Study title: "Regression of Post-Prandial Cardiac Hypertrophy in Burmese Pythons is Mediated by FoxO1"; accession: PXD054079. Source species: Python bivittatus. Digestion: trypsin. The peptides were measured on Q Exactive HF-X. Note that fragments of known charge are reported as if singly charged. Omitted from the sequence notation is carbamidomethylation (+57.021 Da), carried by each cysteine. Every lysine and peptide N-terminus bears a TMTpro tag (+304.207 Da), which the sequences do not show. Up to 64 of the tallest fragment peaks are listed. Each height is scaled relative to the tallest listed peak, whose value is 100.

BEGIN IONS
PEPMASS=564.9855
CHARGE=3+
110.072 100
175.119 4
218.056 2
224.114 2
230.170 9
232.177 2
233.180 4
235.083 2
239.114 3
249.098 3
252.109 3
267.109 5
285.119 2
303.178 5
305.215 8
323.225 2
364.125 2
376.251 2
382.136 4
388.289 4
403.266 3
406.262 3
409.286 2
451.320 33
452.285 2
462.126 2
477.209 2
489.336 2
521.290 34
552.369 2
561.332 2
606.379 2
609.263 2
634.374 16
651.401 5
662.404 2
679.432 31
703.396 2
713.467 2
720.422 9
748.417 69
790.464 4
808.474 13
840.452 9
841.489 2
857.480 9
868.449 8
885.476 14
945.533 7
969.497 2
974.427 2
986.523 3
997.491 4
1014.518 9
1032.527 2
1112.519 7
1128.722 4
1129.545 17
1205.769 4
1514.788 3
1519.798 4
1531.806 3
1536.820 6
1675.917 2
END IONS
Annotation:
451.320,y1 +K
679.432,y3 +N(+0.98)L
808.474,y4 +E
945.533,y5 +H
406.262,b1 +T
521.290,b2 +D
634.374,b3 +L
748.417,b4 +N
885.476,b5 +H
1014.518,b6 +E
1129.545,b7 +N(+0.98)
662.404,y3-NH3
790.464,y4-H2O
868.449,b5-NH3
997.491,b6-NH3
1112.519,b7-NH3
606.379,a3
720.422,a4
857.480,a5
986.523,a6
224.114,int(NH-CO)
239.114,int(HE-CO)
249.098,int(HE-H2O)
252.109,int(NH)
267.109,int(HE)
364.125,int(HEN(+0.98)-H2O)
382.136,int(HEN(+0.98))
110.072,imm H
305.215,intact tag
Peptide: TDLNHEN(+0.98)LK
Match probability: 0.99
Modifications: deamidation on N7 | Monoisotopic mass: 1691.9339 Da | Precursor error: +0.4 ppm | Share of listed intensity explained: 80% | Source protein: Creatine kinase M-type (CKM, A0A9F2QYM1) | Protein positions: 108-116 | Precursor neutral mass: 1691.935 Da | Order not fixed by the main ion series: none